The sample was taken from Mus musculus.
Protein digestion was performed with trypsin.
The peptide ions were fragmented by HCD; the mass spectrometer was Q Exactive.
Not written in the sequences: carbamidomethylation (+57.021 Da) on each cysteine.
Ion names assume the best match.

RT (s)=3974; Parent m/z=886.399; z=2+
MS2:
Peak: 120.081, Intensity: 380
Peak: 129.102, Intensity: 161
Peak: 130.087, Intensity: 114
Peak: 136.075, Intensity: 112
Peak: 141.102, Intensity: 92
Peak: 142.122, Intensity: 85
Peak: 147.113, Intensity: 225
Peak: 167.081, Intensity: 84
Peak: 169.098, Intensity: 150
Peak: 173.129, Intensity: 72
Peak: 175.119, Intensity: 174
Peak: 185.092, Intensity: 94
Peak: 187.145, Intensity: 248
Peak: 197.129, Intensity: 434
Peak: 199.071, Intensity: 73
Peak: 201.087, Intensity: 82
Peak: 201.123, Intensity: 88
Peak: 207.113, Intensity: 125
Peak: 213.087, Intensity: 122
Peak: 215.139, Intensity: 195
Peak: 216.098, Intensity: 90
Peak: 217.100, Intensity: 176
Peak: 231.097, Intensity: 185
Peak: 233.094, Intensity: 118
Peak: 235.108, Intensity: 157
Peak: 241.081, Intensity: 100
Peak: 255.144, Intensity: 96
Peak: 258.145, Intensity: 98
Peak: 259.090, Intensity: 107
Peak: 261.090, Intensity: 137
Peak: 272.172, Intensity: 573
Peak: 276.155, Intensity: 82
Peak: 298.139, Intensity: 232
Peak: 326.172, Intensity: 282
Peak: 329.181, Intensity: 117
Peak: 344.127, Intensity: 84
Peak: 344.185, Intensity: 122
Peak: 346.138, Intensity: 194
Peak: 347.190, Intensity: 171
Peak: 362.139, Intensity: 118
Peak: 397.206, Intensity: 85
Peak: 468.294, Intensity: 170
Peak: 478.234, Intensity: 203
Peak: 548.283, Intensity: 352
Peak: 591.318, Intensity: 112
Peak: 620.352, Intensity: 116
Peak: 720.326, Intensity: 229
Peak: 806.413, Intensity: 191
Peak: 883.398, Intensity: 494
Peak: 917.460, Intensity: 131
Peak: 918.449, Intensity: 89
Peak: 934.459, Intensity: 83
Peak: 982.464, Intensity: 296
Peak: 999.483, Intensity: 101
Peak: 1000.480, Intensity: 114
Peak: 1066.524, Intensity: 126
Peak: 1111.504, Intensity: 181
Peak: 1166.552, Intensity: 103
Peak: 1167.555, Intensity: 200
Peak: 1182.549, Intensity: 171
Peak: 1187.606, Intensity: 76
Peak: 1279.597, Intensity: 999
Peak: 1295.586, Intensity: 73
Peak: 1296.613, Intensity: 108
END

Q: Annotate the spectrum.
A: y1 +R (175.12) | y2 +P (272.17) | y4 +FE (548.28) | y6 +GD (720.33) | y7 +Y (883.40) | y8 +V (982.46) | y9 +E (1111.50) | y10 +A (1182.55) | y11 +P (1279.60) | b2 +FS (235.11) | y2-NH3 (255.14) | b2-H2O (217.10) | b3-H2O (346.14) | a2 (207.11) | PA-CO internal (141.10) | PA internal (169.10) | AE internal (201.09) | EPA internal (298.14) | PAEV internal (397.21) | immonium F (120.08) | immonium Y (136.08)

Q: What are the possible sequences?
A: FSEEPAEVYGDFEPR
Probability correct: 0.90
Could also be: none found

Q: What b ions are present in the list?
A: b2.

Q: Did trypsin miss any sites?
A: No missed sites.

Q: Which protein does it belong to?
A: Torsin-1A-interacting protein 1 (Tor1aip1, Q921T2), residues 59 to 73.

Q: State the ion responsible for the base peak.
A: The identity of the m/z 1279.597 peak is y11: the last 11 residues (PAEVYGDFEPR), charge 1+.